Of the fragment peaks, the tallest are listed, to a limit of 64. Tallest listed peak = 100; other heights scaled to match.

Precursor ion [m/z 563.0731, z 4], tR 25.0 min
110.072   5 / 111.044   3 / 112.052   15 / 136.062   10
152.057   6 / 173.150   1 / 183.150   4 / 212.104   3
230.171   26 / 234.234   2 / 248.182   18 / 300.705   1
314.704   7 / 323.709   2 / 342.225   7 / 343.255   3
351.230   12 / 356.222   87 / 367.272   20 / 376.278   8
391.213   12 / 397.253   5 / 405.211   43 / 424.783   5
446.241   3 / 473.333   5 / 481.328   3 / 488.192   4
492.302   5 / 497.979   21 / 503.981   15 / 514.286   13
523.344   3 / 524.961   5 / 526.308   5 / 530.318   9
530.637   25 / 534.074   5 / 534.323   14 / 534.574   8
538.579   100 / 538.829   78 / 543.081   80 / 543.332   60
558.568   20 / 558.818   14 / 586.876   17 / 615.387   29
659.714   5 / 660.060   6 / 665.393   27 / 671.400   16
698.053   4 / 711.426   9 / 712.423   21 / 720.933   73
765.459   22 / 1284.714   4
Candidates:
- [TMT6plex]-LERT[Phospho]PNGPNIDK[TMT6plex]K[TMT6plex]: secure
Formula: C87[13C]12H169N23[15N]3O30P | Error: +3.7 ppm | Matched intensity: 54% | Observed mass: 2248.263 Da | Order not shown by the fragments: E2-R3, P5-N6, P8-N9
Peaks accounted for: 212.104 int PN; 230.171 tag ion; 314.704 b3++; 343.255 b1; 356.222 b4-H3PO4++; 367.272 y2++; 376.278 y1; 405.211 b4++; 424.783 y3++; 481.328 y4++; 538.579 p-H3PO4++++; 538.829 p-H3PO4++++ isotope; 558.568 p-H2O++++; 558.818 p-NH3++++; 586.876 y6++; 615.387 y7++; 712.423 y9-NH3++; 720.933 y9++

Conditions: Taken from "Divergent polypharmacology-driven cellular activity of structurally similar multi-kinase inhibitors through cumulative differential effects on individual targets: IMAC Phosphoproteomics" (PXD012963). Source species: Homo sapiens. Conditions of this sample: strain: NCI-H1155; material: cells; health: lung cancer cell line; dose: 1 µM; time: 3 h; extract: IMAC phosphopeptide enrichment; tmt channels: DMSO vehicle, foretinib, cabozantinib (duplicates each). Peptides were generated by digestion with trypsin. Acquisition instrument: Q Exactive.